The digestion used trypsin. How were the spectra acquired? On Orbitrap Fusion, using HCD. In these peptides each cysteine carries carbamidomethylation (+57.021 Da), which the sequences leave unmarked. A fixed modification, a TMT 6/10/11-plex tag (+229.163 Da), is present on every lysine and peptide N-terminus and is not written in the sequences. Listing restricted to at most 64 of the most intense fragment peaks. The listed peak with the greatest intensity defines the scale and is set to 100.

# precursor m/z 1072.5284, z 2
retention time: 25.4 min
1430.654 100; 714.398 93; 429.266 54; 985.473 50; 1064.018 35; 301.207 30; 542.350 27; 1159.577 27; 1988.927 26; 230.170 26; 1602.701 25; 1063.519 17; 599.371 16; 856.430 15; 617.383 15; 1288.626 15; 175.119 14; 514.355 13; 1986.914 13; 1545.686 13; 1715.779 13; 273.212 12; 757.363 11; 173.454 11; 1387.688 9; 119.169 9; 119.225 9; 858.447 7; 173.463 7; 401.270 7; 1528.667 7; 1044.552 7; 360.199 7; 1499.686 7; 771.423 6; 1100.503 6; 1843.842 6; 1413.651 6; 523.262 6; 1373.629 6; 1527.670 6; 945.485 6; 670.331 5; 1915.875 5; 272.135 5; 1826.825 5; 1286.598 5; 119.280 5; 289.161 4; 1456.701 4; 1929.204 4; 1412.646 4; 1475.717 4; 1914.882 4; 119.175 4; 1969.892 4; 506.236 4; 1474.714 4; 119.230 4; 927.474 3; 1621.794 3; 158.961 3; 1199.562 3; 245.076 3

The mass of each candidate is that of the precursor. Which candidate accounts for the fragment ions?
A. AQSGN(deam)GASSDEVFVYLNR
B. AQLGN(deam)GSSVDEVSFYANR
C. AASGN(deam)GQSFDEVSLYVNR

The peptide is AQLGN(deam)GSSVDEVSFYANR (B). The number of matched b and y ions is 7 for A, 31 for B and 6 for C.

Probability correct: 99%
Assignments:
ion	m/z
y13	1430.654
b5	714.398
b2	429.266
y8	985.473
prec-NH3++	1064.018
b1	301.207
b3	542.350
b10	1159.577
cleaved tag	230.170
y15	1602.701
prec-H2O++	1063.519
b4	599.371
y7	856.430
b11	1288.626
y1	175.119
a3	514.355
y14	1545.686
y16	1715.779
a1	273.212
y6	757.363
b12	1387.688
b7	858.447
a2	401.270
y14-NH3	1528.667
b9	1044.552
y3	360.199
b6	771.423
y9	1100.503
y17	1843.842
y13-H2O iso1	1413.651
y4	523.262
y12	1373.629
y14-H2O	1527.670
b8	945.485
y5	670.331
y2-NH3	272.135
y17-NH3	1826.825
y11	1286.598
y2	289.161
b13-H2O	1456.701
y13-H2O	1412.646
b13 iso1	1475.717
y4-NH3	506.236
b13	1474.714
b8-H2O	927.474
b14	1621.794
y10	1199.562
int DE	245.076